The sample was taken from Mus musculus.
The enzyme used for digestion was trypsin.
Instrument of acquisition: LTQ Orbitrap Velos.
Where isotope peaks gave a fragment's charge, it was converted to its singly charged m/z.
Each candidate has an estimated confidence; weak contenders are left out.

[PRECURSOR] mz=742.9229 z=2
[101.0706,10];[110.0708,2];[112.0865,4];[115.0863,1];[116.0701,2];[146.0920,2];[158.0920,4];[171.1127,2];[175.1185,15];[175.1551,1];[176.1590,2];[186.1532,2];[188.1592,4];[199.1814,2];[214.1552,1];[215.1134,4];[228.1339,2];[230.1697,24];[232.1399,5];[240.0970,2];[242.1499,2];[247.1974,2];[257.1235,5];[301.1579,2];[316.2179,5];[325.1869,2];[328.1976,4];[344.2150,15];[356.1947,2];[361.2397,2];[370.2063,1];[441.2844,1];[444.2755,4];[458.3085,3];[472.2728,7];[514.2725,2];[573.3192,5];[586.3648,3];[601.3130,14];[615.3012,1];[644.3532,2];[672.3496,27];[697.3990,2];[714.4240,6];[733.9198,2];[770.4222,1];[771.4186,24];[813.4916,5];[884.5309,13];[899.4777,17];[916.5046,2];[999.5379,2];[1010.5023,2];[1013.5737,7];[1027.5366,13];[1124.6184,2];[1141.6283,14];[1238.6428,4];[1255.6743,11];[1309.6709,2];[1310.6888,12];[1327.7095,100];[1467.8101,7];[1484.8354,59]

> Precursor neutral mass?
The value is 1483.831 Da, the product of (m/z − 1.00728) and 2.

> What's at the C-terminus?
Arginine (R).

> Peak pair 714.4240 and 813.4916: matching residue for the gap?
Measured gap 99.0676 versus residue mass 99.0684: a match to valine (V).

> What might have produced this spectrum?
[+229.1629]-NQEAVQQLLGR - 0.99

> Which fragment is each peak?
1484.8354 → p
672.3496 → b4
230.1697 → whole tag
771.4186 → b5
899.4777 → b6
175.1185 → y1
344.2150 → b1
601.3130 → b3
1141.6283 → y10
884.5309 → y8
1027.5366 → b7
101.0706 → Imm-Q
1013.5737 → y9
472.2728 → b2
714.4240 → y6
316.2179 → a1
813.4916 → y7
232.1399 → y2
573.3192 → a3
257.1235 → internal QQ
158.0920 → y1-NH3
215.1134 → y2-NH3
112.0865 → Imm-R-NH3
444.2755 → a2
328.1976 → y3-NH3
458.3085 → y4
586.3648 → y5
228.1339 → internal VQ
697.3990 → y6-NH3
999.5379 → a7
644.3532 → a4
733.9198 → p-H2O++
242.1499 → internal QL
171.1127 → internal AV
356.1947 → internal VQQ
1010.5023 → b7-NH3
441.2844 → y4-NH3
370.2063 → internal QQL
214.1552 → internal QL-CO

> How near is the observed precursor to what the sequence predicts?
The m/z calculates to 742.9228, so the error is +0.2 ppm.